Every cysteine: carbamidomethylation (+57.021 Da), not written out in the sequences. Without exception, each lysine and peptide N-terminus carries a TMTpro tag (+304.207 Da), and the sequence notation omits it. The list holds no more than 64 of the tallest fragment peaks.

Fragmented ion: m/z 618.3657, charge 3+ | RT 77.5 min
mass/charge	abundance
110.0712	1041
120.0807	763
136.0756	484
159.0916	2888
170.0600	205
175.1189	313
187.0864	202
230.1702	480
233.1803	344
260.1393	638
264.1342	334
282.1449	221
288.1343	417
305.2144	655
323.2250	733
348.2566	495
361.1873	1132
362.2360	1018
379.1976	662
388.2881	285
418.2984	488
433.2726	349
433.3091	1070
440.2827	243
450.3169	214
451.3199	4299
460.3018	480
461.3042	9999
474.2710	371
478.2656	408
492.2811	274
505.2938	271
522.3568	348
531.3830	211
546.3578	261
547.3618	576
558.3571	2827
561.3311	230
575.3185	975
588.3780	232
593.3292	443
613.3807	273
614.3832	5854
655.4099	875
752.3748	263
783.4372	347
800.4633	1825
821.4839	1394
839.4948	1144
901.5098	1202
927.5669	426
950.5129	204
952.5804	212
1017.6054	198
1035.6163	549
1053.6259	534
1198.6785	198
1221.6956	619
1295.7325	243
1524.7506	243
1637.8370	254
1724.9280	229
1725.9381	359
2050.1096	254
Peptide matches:
- GVPPPSITWYK: 99%
Molecular formula: C77[13C]14H139N15[15N]4O21
Monoisotopic mass: 1852.0744 Da
Intensity explained: 74%
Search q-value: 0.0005
Residues whose order the peaks leave open: P5-S6
Identified fragments:
mz,ion
136.0756,Y immonium
159.0916,W immonium
260.1393,internal-TW-CO
264.1342,internal-PPS-H2O
282.1449,internal-PPS
288.1343,internal-TW
305.2144,cleaved tag
362.2360,b_1
379.1976,internal-PPPS
433.3091,a_2
451.3199,y_1
461.3042,b_2
492.2811,internal-PPPSI
558.3571,b_3
593.3292,internal-PPPSIT
614.3832,y_2
655.4099,b_4
783.4372,y_3-NH3
800.4633,y_3
821.4839,b_6-H2O
839.4948,b_6
901.5098,y_4
952.5804,b_7
1035.6163,b_8-H2O
1053.6259,b_8
1198.6785,y_7
1221.6956,b_9-H2O
1295.7325,y_8

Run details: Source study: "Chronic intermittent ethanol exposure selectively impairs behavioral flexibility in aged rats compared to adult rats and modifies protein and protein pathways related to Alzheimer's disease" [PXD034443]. Species: Rattus norvegicus. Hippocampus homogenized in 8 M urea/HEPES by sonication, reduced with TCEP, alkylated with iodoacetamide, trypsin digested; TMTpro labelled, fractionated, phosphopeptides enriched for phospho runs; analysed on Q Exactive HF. Experimental condition: material: hippocampus; time: aged (70 weeks old at start); tmt mix: ethanol gavage and water gavage rats; fraction: 5. Digested with trypsin. Acquisition was done on Q Exactive HF.